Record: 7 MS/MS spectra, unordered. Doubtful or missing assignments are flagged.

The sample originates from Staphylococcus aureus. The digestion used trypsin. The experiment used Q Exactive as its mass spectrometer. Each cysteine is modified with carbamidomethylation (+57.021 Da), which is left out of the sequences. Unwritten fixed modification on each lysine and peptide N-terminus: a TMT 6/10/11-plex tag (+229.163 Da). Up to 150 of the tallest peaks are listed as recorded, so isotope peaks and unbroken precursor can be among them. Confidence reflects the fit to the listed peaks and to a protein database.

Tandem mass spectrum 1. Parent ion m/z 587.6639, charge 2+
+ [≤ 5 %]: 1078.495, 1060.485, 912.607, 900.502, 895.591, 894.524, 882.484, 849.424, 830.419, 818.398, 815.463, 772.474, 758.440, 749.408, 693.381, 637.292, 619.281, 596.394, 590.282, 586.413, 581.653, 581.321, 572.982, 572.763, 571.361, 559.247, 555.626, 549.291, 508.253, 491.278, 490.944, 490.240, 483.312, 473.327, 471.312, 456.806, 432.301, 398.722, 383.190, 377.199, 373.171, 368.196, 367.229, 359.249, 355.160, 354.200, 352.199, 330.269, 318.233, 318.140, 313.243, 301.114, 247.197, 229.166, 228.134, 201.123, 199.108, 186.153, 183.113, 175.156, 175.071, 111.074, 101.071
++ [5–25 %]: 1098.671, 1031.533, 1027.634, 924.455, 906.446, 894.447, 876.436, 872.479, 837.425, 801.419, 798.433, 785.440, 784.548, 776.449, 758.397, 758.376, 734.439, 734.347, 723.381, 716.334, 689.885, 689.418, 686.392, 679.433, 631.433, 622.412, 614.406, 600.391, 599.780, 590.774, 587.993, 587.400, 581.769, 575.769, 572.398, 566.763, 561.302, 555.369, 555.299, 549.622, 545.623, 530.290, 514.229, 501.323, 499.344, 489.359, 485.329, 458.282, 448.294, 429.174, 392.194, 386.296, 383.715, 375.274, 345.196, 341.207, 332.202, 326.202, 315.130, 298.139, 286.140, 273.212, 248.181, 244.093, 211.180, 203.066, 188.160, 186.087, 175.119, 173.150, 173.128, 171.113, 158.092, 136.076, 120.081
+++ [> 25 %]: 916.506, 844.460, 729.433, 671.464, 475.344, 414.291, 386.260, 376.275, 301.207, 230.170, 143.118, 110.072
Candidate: none found

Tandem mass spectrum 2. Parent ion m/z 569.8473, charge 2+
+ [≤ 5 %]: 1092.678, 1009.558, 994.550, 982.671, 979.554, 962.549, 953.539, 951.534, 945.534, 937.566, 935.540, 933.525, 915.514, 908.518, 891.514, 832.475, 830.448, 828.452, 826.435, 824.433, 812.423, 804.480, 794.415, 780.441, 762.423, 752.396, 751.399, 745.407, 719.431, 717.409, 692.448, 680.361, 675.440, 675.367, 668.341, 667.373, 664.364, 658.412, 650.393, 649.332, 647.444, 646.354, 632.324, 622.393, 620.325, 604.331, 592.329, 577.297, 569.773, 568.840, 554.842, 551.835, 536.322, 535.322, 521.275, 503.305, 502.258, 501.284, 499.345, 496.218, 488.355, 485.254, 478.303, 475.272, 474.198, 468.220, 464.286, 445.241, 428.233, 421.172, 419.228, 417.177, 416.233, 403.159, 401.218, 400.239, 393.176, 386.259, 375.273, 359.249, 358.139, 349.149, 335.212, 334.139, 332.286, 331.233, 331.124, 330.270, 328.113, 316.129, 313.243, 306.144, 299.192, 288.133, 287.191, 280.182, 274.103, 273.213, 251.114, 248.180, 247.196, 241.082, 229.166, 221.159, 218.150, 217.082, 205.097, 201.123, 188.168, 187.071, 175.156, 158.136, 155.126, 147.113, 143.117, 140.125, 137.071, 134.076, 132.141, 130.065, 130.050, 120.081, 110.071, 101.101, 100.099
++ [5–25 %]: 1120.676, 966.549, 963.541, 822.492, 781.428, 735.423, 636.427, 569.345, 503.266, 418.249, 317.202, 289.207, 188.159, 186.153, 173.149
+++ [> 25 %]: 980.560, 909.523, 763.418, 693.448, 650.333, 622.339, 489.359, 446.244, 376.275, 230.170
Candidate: no confident match

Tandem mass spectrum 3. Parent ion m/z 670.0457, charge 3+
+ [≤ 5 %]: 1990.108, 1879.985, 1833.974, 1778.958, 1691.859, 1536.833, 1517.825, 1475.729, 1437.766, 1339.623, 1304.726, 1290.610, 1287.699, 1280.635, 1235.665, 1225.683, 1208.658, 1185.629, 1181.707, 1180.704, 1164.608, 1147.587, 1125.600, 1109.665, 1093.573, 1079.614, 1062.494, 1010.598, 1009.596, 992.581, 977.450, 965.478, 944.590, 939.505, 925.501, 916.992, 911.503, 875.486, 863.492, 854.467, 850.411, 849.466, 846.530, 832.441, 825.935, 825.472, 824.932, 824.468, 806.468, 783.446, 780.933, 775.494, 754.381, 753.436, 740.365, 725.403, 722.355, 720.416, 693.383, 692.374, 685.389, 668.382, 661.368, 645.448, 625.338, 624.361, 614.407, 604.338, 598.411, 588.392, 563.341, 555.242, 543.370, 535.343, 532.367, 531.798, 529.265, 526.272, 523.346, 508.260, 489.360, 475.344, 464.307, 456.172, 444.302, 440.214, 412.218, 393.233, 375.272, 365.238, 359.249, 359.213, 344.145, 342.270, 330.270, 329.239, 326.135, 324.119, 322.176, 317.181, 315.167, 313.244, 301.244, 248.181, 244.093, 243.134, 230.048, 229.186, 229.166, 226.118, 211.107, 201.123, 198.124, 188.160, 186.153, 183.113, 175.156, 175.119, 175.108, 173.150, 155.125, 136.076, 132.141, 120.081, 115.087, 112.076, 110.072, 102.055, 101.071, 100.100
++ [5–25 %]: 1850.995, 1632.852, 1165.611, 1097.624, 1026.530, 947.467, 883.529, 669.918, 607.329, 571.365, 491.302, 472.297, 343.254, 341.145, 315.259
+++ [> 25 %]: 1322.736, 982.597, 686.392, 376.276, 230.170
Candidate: not identified

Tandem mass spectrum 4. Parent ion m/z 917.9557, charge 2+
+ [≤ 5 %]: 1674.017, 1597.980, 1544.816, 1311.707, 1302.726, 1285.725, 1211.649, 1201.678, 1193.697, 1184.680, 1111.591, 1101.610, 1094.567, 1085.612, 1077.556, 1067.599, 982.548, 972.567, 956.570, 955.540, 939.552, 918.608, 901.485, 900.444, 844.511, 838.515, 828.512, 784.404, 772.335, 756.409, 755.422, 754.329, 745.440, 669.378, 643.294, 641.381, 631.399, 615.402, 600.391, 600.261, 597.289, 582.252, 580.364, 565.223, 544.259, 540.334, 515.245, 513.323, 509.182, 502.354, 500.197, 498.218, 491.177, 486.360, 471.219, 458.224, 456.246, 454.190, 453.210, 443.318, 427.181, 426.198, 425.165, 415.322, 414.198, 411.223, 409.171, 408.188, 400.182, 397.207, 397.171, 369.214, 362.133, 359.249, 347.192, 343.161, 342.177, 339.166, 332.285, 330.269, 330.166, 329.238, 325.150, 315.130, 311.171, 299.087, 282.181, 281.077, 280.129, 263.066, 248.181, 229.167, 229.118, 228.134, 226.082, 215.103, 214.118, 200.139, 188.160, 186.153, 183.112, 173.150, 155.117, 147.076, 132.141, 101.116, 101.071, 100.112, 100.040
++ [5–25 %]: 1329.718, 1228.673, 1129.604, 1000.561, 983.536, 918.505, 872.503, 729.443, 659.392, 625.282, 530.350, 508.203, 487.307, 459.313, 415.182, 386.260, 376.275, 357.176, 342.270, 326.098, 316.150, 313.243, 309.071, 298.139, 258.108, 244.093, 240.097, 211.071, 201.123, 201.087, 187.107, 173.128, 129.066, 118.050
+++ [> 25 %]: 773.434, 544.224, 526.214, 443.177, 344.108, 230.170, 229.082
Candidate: no reliable match

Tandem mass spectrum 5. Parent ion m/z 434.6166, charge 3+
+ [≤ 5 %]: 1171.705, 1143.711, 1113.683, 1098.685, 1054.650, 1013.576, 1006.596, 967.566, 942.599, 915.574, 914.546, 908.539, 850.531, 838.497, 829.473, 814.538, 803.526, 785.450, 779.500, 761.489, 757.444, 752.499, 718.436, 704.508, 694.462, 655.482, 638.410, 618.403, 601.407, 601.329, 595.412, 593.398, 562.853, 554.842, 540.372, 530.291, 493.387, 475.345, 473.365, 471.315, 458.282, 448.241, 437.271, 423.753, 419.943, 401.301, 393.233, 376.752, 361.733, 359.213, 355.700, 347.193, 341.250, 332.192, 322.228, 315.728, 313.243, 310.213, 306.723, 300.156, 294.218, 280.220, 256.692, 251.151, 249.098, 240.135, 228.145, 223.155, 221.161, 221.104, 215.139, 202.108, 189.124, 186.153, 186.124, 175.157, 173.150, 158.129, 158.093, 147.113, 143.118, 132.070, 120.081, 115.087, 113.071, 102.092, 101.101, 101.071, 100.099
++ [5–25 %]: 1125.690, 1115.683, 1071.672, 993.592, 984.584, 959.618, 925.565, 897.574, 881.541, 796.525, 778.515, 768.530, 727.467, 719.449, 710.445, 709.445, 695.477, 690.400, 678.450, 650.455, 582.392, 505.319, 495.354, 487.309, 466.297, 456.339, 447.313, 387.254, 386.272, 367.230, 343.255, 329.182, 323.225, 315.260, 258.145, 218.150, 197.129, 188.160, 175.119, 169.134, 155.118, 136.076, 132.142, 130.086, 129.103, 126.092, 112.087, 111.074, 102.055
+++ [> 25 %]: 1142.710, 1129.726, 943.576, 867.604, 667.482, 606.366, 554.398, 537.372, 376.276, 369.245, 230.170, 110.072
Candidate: ILRDQAK
Match confidence: 90%
Also possible: RPVITEK at M+1, probability 5%
Theoretical neutral mass: 1300.8233 Da; Matched intensity: 20%; Order taken from the database: none
Peak identities for the first candidate: 230.17: intact tag, 376.28: y1, 710.45: b4-NH3, 343.26: b1, 447.31: y2, 727.47: b4, 456.34: b2, 112.09: immonium R-NH3, 315.26: a1, 690.40: y4, 595.41: b3-NH3, 838.50: b5-NH3, 306.72: b3++, 101.07: immonium Q, 423.75: y5++, 829.47: y5-NH3

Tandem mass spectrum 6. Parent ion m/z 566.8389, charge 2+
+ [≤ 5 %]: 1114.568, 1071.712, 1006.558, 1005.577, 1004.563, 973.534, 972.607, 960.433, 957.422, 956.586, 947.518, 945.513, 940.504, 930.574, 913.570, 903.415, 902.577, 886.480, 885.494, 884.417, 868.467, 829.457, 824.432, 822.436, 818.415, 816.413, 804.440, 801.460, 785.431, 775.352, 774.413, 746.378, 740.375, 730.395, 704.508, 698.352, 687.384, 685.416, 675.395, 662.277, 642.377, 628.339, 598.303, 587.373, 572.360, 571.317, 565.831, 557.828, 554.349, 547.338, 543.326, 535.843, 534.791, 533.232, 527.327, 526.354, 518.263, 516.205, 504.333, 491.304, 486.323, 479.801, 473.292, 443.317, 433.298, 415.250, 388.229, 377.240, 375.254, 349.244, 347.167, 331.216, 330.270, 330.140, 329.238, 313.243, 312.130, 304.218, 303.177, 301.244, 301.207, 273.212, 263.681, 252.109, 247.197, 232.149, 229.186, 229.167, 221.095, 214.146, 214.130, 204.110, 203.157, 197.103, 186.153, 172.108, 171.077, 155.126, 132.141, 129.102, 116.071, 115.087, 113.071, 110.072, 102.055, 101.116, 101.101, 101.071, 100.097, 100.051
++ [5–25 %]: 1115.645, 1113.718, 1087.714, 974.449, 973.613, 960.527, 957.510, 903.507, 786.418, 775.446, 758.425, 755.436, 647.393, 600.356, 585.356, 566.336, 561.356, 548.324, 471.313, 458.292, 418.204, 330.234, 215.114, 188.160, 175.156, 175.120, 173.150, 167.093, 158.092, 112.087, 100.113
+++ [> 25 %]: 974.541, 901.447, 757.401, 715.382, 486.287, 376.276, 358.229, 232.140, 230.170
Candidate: VEGNAGK
Match confidence: 60%
Peak identities: 230.17: intact tag, 376.28: y1, 757.40: b6, 804.44: y6, 504.33: y3, 433.30: y2, 329.24: b1, 301.24: a1, 675.40: y5, 102.06: immonium E, 740.38: b6-NH3, 486.32: y3-H2O

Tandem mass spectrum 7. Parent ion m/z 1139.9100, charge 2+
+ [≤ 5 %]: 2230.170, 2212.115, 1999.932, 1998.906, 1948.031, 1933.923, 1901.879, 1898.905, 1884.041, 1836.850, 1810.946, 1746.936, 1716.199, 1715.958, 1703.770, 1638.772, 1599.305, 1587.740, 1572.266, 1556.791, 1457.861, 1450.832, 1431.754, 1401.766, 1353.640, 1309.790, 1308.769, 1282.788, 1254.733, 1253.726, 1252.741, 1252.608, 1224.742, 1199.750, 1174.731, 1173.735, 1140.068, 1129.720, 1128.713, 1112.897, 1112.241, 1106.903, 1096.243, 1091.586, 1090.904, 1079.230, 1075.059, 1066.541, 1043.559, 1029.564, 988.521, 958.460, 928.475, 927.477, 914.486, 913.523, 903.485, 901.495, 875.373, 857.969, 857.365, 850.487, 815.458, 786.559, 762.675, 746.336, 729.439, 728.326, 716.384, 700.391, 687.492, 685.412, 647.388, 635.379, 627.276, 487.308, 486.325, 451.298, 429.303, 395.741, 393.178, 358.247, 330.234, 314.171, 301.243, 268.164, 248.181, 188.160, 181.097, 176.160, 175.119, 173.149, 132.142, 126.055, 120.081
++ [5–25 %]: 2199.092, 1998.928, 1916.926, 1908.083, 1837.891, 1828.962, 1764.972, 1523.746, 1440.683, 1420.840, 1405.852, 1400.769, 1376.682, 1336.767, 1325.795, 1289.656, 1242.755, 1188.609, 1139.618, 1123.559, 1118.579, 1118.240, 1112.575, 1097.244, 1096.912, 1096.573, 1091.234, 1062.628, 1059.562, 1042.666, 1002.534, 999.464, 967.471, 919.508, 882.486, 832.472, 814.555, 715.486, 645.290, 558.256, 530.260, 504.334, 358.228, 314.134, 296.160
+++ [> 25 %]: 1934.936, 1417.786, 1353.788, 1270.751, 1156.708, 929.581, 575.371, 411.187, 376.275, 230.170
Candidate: no peptide assigned